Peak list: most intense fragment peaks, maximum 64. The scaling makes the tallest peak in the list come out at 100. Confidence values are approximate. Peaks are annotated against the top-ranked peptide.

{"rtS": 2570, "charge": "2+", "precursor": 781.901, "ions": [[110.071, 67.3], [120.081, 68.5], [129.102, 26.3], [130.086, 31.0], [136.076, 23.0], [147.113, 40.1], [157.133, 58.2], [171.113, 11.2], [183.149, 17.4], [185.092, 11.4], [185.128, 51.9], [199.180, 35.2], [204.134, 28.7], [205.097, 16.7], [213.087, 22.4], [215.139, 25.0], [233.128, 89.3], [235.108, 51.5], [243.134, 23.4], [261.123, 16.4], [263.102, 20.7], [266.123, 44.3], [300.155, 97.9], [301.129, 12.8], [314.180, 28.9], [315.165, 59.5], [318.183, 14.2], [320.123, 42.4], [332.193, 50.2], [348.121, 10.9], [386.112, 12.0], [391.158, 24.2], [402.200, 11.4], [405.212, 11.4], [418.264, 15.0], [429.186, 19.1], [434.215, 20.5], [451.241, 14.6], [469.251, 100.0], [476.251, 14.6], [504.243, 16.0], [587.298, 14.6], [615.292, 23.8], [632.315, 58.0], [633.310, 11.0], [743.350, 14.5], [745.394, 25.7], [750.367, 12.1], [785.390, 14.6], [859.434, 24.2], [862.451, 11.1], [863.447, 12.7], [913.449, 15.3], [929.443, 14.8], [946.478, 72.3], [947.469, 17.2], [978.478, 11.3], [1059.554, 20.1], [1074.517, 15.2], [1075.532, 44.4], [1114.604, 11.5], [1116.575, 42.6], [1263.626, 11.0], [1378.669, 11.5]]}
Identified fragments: [(110.071, "imm(H)"), (120.081, "imm(F)"), (129.102, "y1-H2O"), (130.086, "y1-NH3"), (136.076, "imm(Y)"), (147.113, "y1"), (157.133, "a2"), (171.113, "internal-GL"), (185.128, "b2"), (204.134, "y2"), (205.097, "internal-FG"), (235.108, "internal-DF-CO"), (263.102, "internal-DF"), (266.123, "internal-HQ"), (300.155, "b3"), (301.129, "internal-YH"), (314.180, "y3-H2O"), (315.165, "y3-NH3"), (318.183, "internal-FGL"), (320.123, "internal-DFG"), (332.193, "y3"), (391.158, "internal-ADFG"), (405.212, "internal-FGLS"), (429.186, "internal-YHQ"), (451.241, "y4-H2O"), (469.251, "y4"), (476.251, "a5"), (504.243, "b5"), (615.292, "y5-NH3"), (632.315, "y5"), (745.394, "y6"), (859.434, "y7"), (929.443, "y8-NH3"), (946.478, "y8"), (1059.554, "y9"), (1116.575, "y10"), (1378.669, "y12")]
Proposed sequence: IADFGLSNLYHQGK
Posterior probability: 0.99
Modifications: none | Cleavages seen: 12 of 13 | Neutral mass: 1561.787 Da

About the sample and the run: Conditions of this sample: run type: standard. Fragmented by HCD. The sample consists of synthetic peptides.